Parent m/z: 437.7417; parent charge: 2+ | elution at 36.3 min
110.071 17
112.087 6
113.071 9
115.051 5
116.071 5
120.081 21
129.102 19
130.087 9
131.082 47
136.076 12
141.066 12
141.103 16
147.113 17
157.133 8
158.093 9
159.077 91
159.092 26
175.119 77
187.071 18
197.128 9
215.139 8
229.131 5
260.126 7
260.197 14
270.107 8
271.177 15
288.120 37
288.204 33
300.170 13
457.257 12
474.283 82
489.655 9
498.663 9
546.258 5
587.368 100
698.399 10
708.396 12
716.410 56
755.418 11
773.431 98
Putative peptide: TGELWIR [70%] / TGELWLR [30%]
I/L variants: identical fragment masses.
Identified fragments for the leading candidate:
- 587.368: y4
- 773.431: y6
- 159.077: b2
- 474.283: y3
- 175.119: y1
- 716.410: y5
- 131.082: a2
- 288.120: b3
- 288.204: y2
- 159.092: Imm-W
- 187.071: internal GE
- 271.177: y2-NH3
- 300.170: internal LW
- 457.257: y3-NH3
- 141.066: b2-H2O
- 755.418: y6-H2O
- 698.399: y5-H2O
- 158.093: y1-NH3
- 270.107: b3-H2O
- 260.126: a3
- 112.087: Imm-R-NH3

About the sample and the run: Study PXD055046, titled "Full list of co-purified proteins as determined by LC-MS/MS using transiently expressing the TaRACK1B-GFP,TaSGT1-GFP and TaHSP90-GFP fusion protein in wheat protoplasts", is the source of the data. The specimen is from Triticum aestivum. Experimental condition: material: protoplasts; genotype: transient expression of TaSGT1-GFP; treatment: bait TaSGT1-GFP; time: 16 h after transfection; extract: immunoprecipitation eluate. The sample was digested using trypsin. These are HCD spectra.